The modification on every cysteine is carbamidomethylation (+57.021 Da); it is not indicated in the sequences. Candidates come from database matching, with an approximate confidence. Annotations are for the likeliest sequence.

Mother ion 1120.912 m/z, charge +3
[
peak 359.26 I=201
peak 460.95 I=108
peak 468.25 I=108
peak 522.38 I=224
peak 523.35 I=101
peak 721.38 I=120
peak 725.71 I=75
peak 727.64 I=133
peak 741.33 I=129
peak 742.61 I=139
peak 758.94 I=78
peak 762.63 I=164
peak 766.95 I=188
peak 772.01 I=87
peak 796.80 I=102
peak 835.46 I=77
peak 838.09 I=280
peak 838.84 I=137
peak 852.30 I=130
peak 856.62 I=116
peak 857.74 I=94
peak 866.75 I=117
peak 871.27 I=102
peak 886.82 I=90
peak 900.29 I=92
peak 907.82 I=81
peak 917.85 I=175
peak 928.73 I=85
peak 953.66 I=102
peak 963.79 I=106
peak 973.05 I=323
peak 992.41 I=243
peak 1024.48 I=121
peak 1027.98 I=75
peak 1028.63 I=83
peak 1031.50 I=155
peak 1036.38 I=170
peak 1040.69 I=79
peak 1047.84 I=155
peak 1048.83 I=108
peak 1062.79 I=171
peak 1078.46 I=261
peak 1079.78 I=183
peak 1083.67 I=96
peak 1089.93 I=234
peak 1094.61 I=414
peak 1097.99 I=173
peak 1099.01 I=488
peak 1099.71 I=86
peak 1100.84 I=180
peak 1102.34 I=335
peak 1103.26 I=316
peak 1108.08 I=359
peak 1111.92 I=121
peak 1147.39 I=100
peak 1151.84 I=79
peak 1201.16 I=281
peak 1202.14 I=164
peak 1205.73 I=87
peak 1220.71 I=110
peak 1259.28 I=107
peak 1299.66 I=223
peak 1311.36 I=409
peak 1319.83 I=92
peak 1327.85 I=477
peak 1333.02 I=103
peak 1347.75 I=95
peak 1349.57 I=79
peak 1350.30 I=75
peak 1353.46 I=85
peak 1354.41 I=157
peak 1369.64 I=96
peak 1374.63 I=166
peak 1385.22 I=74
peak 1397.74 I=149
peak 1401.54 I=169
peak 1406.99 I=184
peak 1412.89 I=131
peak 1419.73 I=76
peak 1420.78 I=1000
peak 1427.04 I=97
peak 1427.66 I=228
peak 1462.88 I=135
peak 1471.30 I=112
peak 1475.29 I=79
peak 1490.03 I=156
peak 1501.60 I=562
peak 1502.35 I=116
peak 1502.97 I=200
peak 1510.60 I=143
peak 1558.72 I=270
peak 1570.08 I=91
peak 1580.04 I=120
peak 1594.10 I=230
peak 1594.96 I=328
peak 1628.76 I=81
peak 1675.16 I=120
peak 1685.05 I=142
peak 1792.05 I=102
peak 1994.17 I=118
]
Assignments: 359.26 y3 +LAR; 522.38 y4 +Y; 953.66 y9; 1040.69 y10 +S; 1299.66 y12 +MQ; 1099.01 y21²⁺; 468.25 b10²⁺; 1792.05 b18; 1031.50 b21²⁺ +GNV; 1349.57 b27²⁺; 1501.60 b30²⁺ +AAY; 1558.72 b31²⁺ +L; 1594.10 b32²⁺ +A; 1462.88 b15-H2O; 838.09 b17-H2O²⁺; 973.05 b20-H2O²⁺; 741.33 b8 or b15²⁺; 523.35 y4+i
Proposed sequence: (carb)-AALSAGKVPPETIDSVIVGNVMQSSSDAAYLAR
Confidence: long shot, 35%

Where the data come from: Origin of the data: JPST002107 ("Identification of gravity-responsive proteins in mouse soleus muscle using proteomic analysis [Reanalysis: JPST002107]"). Origin (species): Mus musculus. Cleaved with trypsin. Acquisition: CID on LTQ Orbitrap Elite. Fragments were measured at unit resolution, so match them within 0.5 m/z.